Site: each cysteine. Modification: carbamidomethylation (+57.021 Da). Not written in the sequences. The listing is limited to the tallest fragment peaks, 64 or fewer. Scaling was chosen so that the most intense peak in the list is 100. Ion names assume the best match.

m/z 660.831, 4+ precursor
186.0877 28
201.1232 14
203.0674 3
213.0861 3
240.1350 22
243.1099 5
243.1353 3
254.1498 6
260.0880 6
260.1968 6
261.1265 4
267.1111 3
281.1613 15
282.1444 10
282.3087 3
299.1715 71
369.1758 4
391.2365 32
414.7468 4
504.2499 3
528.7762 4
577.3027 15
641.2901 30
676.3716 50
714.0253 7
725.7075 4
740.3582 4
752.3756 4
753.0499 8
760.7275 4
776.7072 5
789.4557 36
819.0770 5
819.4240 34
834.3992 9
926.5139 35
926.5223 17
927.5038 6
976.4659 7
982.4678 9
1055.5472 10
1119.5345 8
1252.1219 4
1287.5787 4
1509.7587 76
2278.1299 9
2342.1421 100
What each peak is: y2 (260.1968); y3 (391.2365); y5 (577.3027); y6 (676.3716); y7 (789.4557); y8 (926.5139); y9 (1055.5472); y13 (1509.7587); y14^2 (819.4240); y19^3 (714.0253); y20^3 (752.3756); y21 (2342.1421); y22^3 (819.0770); b2 (186.0877); b3 (299.1715); y20-NH3^2 (1119.5345); y21-CH4SO (2278.1299); b3-H2O (281.1613); b3-NH3 (282.1444); b4-NH3 (369.1758); internal LS (201.1232); internal SD (203.0674); internal PD (213.0861); internal GAN (243.1099); internal EL (243.1353); internal SDG (260.0880); internal M[+15.9949]L (261.1265); internal EH (267.1111)
Candidate peptides:
1. NALSDGANM[+15.9949]LKPDELEHLVADMLK | 0.99
Bonds covered: 13 of 23 | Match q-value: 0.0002 | Organism: Helicobacter pylori | Stretches of unproven order: N1-A2, G6-L10, P12-L15, A20-D21, L23-K24

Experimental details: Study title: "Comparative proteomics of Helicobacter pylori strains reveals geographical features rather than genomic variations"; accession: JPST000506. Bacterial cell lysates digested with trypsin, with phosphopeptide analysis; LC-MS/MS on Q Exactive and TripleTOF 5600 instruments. Sample details: organism: Helicobacter pylori. The digesting enzyme was trypsin.